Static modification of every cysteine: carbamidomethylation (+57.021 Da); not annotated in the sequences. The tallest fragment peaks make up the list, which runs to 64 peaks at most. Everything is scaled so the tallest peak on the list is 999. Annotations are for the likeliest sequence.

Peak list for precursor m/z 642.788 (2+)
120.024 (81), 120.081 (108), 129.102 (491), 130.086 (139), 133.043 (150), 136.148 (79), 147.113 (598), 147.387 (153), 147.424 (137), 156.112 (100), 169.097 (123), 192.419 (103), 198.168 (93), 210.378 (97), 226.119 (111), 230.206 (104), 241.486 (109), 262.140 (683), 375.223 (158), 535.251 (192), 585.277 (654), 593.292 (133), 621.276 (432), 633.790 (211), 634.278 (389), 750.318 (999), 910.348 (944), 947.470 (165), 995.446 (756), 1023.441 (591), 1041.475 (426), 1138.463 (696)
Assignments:
147.113: y1 +K
262.140: y2 +D
375.223: y3 +L
535.251: y4 +C
585.277: y8^2+
621.276: b4
750.318: b5 +E
910.348: b6 +C
1023.441: b7 +L
1138.463: b8 +D
129.102: y1-H2O
130.086: y1-NH3
633.790: precursor-H2O^2+
634.278: precursor-NH3^2+
133.043: immonium C(cam)
Plausible peptides:
1. DRYWECLDK (99%)
Explained intensity: 72% | Backbone bonds with an ion: 6 of 8 | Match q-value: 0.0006 | Stretches of unproven order: R2-W4

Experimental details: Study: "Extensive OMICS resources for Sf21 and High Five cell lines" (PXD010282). The study's record names Spodoptera frugiperda and Trichoplusia ni. The sample: strain: High Five; material: cells; extract: tryptic peptides, high pH reversed-phase prefractionated; method: MaxQuant Andromeda peak list, HCD FTMS. Enzymatic digestion was performed using trypsin. The peak lists were processed by MaxQuant, which moves fragments of known charge to their 1+ m/z.